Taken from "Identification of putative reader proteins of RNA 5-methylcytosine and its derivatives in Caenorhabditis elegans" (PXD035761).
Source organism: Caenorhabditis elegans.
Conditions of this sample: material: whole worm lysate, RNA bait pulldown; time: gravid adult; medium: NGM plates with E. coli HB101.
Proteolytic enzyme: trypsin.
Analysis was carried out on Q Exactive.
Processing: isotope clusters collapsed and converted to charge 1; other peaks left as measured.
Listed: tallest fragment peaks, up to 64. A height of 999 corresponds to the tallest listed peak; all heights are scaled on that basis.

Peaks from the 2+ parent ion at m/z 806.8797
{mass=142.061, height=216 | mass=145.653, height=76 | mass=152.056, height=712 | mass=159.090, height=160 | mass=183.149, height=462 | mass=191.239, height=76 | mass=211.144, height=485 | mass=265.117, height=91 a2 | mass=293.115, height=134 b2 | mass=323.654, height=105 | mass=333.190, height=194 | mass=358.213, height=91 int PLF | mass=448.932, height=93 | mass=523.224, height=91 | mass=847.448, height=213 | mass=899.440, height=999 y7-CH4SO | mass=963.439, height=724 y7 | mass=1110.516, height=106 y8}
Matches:
* YEPLFPYFAYM[+15.9949]R: 0.90
PTMs: oxidation on M11
Elemental formula: C80H105N15O19S
Monoisotopic mass: 1611.7432 Da
Backbone bonds with an ion: 3 of 11
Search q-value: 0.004
From protein: Isoleucine--tRNA ligase, cytoplasmic (iars-1, Q21926)
Organism: Caenorhabditis elegans
Order not fixed by the main ion series: Y1-E2, P3-L4, P6-R12